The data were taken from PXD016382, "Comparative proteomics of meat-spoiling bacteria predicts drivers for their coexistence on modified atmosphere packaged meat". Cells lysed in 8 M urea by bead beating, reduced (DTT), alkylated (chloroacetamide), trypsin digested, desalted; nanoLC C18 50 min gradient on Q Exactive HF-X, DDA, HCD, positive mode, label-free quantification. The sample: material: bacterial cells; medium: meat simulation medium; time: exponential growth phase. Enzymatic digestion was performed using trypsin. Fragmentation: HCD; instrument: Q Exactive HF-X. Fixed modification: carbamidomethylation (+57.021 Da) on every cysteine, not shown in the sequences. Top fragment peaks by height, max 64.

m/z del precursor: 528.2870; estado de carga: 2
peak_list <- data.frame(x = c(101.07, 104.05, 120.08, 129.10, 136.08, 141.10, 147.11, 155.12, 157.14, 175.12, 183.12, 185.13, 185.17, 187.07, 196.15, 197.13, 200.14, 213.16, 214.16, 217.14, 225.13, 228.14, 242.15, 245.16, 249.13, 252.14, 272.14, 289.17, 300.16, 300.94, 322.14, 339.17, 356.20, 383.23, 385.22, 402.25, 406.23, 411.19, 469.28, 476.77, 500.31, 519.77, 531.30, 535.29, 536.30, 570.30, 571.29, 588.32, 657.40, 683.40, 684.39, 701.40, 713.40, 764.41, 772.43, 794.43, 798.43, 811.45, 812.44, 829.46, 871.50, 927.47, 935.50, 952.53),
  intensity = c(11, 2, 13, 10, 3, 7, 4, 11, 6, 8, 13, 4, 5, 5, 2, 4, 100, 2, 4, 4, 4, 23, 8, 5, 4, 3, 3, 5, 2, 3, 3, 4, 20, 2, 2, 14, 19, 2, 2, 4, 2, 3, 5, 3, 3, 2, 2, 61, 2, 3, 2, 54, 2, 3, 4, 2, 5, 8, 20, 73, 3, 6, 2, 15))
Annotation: 175.12 (y1); 683.40 (y5); 798.43 (y6); 927.47 (y7); 519.77 (parent-NH3^2+); 120.08 (F immonium)
Possible peptides:
1. KEDFITFR (90%)
Calculated monoisotopic mass: 1054.5447 Da; Bond coverage: 4 of 7; Observed mass: 1054.559 Da; Residues the ladder does not order: F4-F7